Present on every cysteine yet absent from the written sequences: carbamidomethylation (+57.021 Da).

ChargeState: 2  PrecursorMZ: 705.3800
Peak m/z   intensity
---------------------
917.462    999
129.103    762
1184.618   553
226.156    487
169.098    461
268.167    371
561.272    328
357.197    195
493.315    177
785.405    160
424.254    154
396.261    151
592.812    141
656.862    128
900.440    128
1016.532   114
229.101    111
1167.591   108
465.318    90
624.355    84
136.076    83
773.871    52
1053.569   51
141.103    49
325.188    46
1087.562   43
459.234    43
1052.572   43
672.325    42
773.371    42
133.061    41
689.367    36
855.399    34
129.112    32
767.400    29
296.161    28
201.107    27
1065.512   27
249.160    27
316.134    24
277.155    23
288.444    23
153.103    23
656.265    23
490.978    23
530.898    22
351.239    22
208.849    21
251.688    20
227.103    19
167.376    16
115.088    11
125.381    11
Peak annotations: 917.462 [y8+]; 1184.618 [y11+]; 226.156 [b2+]; 169.098 [internal-PA]; 268.167 [internal-PAV]; 561.272 [y5+]; 357.197 [internal-PMK]; 493.315 [b5+]; 396.261 [internal-KPAV]; 592.812 [y11++]; 656.862 [y12++]; 900.440 [y8-NH3+]; 1016.532 [y9+]; 229.101 [internal-PM]; 1167.591 [y11-NH3+]; 465.318 [a5+]; 624.355 [internal-PAVPMK]; 141.103 [internal-PA-CO]; 1087.562 [y10+]; 459.234 [y8++]; 672.325 [internal-PMKPMS]; 133.061 [y1+]; 689.367 [y6+]; 201.107 [internal-PM-CO]; 316.134 [internal-PMS]
Peptide call: PKPAVPMKPMSIN
Estimated confidence: fairly confident
Modified residues: none
Calculated mass: 1408.7571 Da
Matched intensity: 73%
Bond coverage: 8 of 12
Source protein: Neuronal-specific septin-3 (SEPTIN3, Q9UH03)
Taxon: Homo sapiens

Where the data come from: Sample organism: Homo sapiens. The data were collected using HCD fragmentation.